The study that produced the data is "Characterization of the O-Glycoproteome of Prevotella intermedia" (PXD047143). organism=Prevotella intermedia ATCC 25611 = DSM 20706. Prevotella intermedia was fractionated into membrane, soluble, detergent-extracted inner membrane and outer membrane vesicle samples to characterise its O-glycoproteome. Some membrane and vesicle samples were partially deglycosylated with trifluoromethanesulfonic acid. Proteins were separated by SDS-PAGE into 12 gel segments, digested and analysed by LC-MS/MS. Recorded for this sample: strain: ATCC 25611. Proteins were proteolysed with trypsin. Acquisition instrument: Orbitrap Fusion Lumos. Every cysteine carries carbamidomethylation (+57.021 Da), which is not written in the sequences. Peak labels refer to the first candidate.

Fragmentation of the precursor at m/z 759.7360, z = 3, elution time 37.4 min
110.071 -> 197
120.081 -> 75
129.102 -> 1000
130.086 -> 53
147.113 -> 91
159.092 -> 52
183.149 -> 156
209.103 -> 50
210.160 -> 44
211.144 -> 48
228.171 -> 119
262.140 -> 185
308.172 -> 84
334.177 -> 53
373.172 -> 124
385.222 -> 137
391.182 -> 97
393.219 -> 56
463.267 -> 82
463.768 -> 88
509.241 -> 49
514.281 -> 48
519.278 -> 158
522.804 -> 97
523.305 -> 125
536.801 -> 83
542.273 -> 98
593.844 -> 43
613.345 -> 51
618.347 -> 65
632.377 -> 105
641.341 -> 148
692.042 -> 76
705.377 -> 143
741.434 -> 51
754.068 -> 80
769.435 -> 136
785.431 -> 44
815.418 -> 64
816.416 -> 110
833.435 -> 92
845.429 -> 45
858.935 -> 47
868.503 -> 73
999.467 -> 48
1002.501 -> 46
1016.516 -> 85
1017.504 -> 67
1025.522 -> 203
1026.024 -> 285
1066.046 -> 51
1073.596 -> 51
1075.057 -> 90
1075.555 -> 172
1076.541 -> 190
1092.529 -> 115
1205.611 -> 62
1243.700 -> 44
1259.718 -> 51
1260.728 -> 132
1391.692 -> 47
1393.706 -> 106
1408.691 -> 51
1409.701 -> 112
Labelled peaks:
y1-H2O	129.102
y18++ isotope	1026.024
y18++	1025.522
immonium H	110.071
y2	262.140
y19++ isotope	1075.555
y4	519.278
y6	705.377
b7++	385.222
b7	769.435
y3-H2O	373.172
b2	228.171
y9	1092.529
y12	1409.701
y7-NH3	816.416
b6	632.377
y3	391.182
y7	833.435
y1	147.113
y19++	1075.057
b9++ isotope	463.768
y18-H2O++	1016.516
internal-VAH	308.172
b10++	536.801
b9++	463.267
p-NH3+++	754.068
immonium F	120.081
b8	868.503
y8-H2O	1017.504
y5	618.347
y7-H2O	815.418
y10	1205.611
y1-NH3	130.086
internal-VSF	334.177
immonium W	159.092
b19++	1066.046
b12-NH3++	613.345
internal-AH	209.103
b2-NH3	211.144
y15++	858.935
y12-H2O	1391.692
b2-H2O	210.160
Best hit: KVSFVAHVGFLGW(+15.99)QSVKEDK
Match confidence: more likely than not, 70%
Measured neutral mass: 2276.186 Da